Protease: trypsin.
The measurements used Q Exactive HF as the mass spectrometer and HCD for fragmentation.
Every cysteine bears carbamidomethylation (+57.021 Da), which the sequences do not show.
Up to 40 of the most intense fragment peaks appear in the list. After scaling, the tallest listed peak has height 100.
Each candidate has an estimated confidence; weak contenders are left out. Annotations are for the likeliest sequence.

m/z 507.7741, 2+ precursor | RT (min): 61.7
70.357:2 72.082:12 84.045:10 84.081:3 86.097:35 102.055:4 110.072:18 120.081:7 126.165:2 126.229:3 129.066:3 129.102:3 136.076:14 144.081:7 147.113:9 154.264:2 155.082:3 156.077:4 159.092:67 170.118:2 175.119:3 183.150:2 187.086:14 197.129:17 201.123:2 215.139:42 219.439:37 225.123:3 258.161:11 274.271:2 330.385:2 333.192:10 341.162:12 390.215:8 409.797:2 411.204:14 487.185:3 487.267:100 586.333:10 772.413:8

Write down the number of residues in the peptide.
A total of 8 residues.

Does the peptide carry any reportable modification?
The answer is no.

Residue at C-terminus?
Lysine (K).

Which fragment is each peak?
- immonium V, 72.082
- immonium E-H2O, 84.045
- immonium K-NH3, 84.081
- immonium L/I, 86.097
- a1, 102.055
- y1-H2O, 129.102
- y1, 147.113
- PG internal, 155.082
- immonium W, 159.092
- VP internal, 197.129
- a2, 215.139
- b2-H2O, 225.123
- y2, 333.192
- PGW internal, 341.162
- y3, 390.215
- b3-H2O, 411.204
- y4, 487.267
- y5, 586.333
- y6, 772.413

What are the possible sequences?
EIWVPGWK, probability 99%

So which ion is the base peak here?
You are looking at y4 at m/z 487.267, which corresponds to the last 4 residues (PGWK), charge 1+.

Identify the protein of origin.
IP17715p (Dmel\CG15615, A1ZAJ7), residues 254 to 261.